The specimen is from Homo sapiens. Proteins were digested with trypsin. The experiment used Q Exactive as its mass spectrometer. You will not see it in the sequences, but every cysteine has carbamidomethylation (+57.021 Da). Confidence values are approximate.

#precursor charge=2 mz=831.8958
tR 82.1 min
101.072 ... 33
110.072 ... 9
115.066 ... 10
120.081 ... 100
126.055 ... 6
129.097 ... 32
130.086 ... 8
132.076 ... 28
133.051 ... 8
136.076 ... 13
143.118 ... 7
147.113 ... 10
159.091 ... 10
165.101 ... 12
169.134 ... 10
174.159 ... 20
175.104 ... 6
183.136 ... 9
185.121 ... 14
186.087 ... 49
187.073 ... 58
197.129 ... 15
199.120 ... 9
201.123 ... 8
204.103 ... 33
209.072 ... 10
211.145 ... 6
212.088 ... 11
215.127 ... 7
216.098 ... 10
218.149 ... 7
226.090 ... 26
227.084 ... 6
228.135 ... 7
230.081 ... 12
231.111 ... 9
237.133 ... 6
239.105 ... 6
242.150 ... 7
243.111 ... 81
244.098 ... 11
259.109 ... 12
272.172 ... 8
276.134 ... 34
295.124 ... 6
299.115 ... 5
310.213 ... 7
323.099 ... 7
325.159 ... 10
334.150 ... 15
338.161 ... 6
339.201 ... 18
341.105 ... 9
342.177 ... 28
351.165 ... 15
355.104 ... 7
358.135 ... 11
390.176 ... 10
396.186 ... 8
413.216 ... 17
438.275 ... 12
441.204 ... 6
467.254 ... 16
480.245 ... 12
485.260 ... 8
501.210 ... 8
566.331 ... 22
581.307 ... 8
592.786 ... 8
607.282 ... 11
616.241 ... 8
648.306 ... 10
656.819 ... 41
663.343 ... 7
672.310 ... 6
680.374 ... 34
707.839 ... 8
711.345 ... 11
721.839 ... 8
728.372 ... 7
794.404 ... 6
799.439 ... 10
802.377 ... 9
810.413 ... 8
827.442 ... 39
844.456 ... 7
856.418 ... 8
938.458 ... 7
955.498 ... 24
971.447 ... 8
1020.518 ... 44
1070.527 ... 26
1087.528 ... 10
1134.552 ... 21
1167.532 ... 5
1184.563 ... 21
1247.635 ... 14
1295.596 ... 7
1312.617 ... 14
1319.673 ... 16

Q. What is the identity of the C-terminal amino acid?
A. G, glycine.

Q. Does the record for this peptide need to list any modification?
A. The answer is no.

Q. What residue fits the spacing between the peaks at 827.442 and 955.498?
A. The spacing of 128.056 matches glutamine (Q), whose residue mass is 128.059.

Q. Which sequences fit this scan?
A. VPLQQNFQDNQFQG (99%)

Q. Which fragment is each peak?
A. Imm-Q (101.072) | Imm-F (120.081) | a2 (169.134) | y2-18 (186.087) | y2-17 (187.073) | b2 (197.129) | b3 (310.213) | internal-PLQ (339.201) | y3 (351.165) | internal-QDN (358.135) | internal-QNF (390.176) | b4 (438.275) | b5 (566.331) | internal-PLQQN (581.307) | b6-17 (663.343) | b6 (680.374) | internal-PLQQNF (728.372) | b7-17 (810.413) | b7 (827.442) | b8 (955.498) | b9 (1070.527) | b10 (1184.563) | b11-17 (1295.596)

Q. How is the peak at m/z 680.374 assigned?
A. mz=680.374; ion=b6; description=the first 6 residues (VPLQQN), charge 1+

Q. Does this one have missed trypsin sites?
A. Count: 0.

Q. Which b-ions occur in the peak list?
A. b2, b3, b4, b5, b6, b7, b8, b9 and b10.